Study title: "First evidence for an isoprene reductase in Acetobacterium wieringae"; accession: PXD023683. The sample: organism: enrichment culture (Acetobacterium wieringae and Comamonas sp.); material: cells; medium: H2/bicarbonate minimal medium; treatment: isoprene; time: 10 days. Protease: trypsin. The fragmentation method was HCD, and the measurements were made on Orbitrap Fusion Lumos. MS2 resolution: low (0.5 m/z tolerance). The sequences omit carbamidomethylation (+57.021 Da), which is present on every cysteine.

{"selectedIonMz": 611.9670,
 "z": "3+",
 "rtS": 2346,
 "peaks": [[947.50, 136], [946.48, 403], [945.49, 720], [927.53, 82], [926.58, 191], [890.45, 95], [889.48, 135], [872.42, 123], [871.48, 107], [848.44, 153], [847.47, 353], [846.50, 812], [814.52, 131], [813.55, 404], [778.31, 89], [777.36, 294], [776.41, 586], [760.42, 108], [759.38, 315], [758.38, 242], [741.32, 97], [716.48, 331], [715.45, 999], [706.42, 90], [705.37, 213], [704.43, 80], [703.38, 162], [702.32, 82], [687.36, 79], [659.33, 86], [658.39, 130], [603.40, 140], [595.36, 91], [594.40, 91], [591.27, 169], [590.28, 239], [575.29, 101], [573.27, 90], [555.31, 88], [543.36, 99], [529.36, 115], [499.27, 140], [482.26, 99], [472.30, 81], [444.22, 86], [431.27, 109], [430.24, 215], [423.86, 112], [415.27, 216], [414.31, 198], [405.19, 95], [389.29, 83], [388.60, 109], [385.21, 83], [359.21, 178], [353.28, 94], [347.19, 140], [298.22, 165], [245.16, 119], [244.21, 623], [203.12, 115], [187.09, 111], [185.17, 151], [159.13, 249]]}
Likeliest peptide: SVCPFNAIVMGEDGLPK, 0.99
PTMs: only the fixed ones
Precursor error: -0.5 ppm
Observed mass: 1832.879 Da
Peak labels:
y2 244.21
y4 414.31
y5 529.36
y6 658.39
y7 715.45
y8 846.50
y8²⁺ 423.86
y9 945.49
b2 187.09
b3 347.19
b4 444.22
b6 705.37
b7 776.41
b8 889.48
b5-H2O 573.27
b7-H2O 758.38
b7-NH3 759.38
b8-H2O 871.48
a2 159.13
b6 iso1 706.42
y7 iso1 716.48
b7-NH3 iso1 760.42
b7 iso1 777.36
y8 iso1 847.47
b8 iso1 890.45
y9 iso1 946.48